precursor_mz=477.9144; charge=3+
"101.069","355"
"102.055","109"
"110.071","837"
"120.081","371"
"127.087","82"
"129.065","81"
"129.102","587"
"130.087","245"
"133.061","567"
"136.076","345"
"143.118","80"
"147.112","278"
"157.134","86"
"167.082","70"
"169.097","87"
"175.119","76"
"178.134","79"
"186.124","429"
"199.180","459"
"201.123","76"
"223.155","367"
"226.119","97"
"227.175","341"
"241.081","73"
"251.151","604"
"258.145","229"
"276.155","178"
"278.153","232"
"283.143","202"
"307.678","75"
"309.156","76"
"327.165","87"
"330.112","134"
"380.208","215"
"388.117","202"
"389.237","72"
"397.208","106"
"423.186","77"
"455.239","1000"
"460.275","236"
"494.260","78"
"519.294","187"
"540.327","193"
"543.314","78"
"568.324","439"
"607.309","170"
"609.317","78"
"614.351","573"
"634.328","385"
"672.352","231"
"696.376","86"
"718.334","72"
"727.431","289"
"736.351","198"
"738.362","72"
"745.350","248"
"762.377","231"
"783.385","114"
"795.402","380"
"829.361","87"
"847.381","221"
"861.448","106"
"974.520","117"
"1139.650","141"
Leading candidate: HLFGLQEM(ox)ALEK [0.99]
Mods: oxidation on M8; Calculated monoisotopic mass: 1430.7228 Da; Residues whose order the peaks leave open: H1-L2, F3-G4
Assignments: 102.055 = immonium E; 110.071 = immonium H; 120.081 = immonium F; 129.102 = y(1)-H2O; 130.087 = y(1)-NH3; 147.112 = y(1); 223.155 = a(2); 251.151 = b(2); 258.145 = y(2)-H2O; 276.155 = y(2); 380.208 = b(3)-H2O; 389.237 = y(3); 455.239 = b(4); 460.275 = y(4); 540.327 = a(5); 543.314 = y(5)-CH4SO; 568.324 = b(5); 607.309 = y(5); 672.352 = y(6)-CH4SO; 696.376 = b(6); 718.334 = y(6)-H2O; 736.351 = y(6); 847.381 = y(7)-NH3

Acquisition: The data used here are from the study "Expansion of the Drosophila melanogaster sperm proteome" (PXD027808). The analysed material came from Drosophila melanogaster. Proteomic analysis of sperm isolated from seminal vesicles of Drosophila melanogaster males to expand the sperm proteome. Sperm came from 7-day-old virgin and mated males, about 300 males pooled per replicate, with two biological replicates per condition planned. Sample details: strain: w1118; material: sperm from seminal vesicles; time: 7 days old; medium: cornmeal medium. The protease here was trypsin. Note that the instrument was Q Exactive.